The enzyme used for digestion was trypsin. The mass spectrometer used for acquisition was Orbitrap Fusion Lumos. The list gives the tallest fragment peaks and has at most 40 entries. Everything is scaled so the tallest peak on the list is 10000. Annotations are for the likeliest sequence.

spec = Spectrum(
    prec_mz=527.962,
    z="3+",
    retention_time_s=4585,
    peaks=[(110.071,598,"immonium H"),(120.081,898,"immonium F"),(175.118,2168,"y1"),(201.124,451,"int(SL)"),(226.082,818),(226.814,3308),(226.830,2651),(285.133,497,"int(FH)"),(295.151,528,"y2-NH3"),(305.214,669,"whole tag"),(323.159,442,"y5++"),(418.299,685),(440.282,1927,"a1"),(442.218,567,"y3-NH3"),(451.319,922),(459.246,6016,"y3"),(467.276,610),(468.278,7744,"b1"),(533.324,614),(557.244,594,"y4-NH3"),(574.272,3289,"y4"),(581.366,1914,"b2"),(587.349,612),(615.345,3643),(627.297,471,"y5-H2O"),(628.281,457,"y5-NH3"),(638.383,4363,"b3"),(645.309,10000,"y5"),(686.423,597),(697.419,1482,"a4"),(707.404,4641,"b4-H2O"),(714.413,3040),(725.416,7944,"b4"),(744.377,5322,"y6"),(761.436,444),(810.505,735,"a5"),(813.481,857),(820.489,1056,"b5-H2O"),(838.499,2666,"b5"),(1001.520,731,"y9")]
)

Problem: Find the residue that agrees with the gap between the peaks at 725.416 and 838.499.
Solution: Gap: 113.083 | Match: leucine or isoleucine (L/I) | Residue mass: 113.084

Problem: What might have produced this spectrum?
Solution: [TMTpro]-YIGSLVADFHR (0.99)

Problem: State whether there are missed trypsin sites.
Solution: Missed cleavages: none.

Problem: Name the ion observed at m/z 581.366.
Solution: The peak at m/z 581.366 belongs to b2, i.e. the first 2 residues (YI), charge 1+.

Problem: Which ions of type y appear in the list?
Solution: y1, y3, y4, y5, y6 and y9.

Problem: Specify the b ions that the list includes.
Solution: b1, b2, b3, b4 and b5.